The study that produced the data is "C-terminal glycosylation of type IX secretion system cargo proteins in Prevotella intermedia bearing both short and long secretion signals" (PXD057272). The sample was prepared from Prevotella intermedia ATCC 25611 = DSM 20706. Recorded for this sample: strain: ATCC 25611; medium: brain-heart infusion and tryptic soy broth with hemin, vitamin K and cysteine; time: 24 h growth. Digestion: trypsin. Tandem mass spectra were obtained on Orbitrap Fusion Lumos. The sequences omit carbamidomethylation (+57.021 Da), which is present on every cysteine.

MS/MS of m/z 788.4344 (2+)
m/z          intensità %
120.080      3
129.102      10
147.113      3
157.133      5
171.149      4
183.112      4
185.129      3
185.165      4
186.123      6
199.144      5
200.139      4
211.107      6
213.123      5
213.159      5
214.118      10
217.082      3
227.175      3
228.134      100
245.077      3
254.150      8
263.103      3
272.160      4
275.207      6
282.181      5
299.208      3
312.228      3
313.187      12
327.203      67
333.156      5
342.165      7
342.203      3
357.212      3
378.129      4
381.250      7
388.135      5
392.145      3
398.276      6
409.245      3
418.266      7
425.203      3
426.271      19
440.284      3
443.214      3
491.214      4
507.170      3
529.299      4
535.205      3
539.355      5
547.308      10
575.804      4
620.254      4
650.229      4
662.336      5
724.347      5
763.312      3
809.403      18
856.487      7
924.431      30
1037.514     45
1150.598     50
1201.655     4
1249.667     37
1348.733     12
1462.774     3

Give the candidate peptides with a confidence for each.
INVVILDFDEE(me)KK [0.85]

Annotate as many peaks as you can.
147.113 is y1+ | 275.207 is y2+ | 418.266 is y3+ | 547.308 is y4+ | 662.336 is y5+ | 809.403 is y6+ | 924.431 is y7+ | 1037.514 is y8+ | 1150.598 is y9+ | 575.804 is y9++ | 1249.667 is y10+ | 1348.733 is y11+ | 1462.774 is y12+ | 228.134 is b2+ | 327.203 is b3+ | 426.271 is b4+ | 539.355 is b5+ | 129.102 is y1-H2O+ | 529.299 is y4-H2O+ | 211.107 is b2-NH3+ | 409.245 is b4-NH3+ | 200.139 is a2+ | 299.208 is a3+ | 398.276 is a4+ | 171.149 is internal VV-CO | 185.165 is internal VI-CO | 186.123 is internal NV-CO | 199.144 is internal VV | 213.159 is internal VI | 214.118 is internal NV | 217.082 is internal DE-CO | 227.175 is internal IL | 245.077 is internal DE | 254.150 is internal E(me)K-H2O | 263.103 is internal DF | 272.160 is internal E(me)K | 312.228 is internal VVI | 313.187 is internal NVV | 342.203 is internal ILD | 378.129 is internal DFD | 388.135 is internal DEE(me) | 392.145 is internal FDE | 491.214 is internal LDFD | 507.170 is internal DFDE | 535.205 is internal FDEE(me) | 120.080 is Imm-F